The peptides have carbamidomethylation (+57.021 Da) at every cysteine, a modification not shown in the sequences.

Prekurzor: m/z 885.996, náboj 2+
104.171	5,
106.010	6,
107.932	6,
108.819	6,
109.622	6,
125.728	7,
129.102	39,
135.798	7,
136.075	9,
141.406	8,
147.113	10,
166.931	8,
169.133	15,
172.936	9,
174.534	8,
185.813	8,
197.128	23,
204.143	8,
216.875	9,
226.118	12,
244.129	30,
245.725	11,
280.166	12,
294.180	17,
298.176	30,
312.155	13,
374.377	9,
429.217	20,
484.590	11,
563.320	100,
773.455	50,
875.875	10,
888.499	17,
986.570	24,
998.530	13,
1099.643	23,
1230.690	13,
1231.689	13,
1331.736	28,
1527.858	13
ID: KDPVTMLVNPLPATFK
Confidence in the match: 99%
Alternative assignments: none
Chemical formula: C82H135N19O22S
Monoisotopic mass: 1769.9750 Da
Explained intensity: 75%
Precursor neutral mass: 1769.977 Da
Fragment assignments: y1-H2O at 129.102 | y1 at 147.113 | internal PV-CO at 169.133 | internal PV at 197.128 | b2-H2O at 226.118 | b2 at 244.129 | internal PVT-H2O at 280.166 | y2 at 294.180 | internal PVT at 298.176 | internal DPV at 312.155 | internal PVTM at 429.217 | y5 at 563.320 | y7 at 773.455 | y9 at 986.570 | b9 at 998.530 | y10 at 1099.643 | y11 at 1230.690 | y11 iso1 at 1231.689 | y12 at 1331.736 | y14 at 1527.858

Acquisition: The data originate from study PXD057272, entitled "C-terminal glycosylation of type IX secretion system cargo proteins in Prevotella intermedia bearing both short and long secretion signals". Source species: Prevotella intermedia ATCC 25611 = DSM 20706. Conditions of this sample: strain: ATCC 25611; medium: brain-heart infusion and tryptic soy broth with hemin, vitamin K and cysteine; time: 24 h growth. The peptides result from digestion with trypsin. The experiment used Orbitrap Fusion Lumos as its mass spectrometer.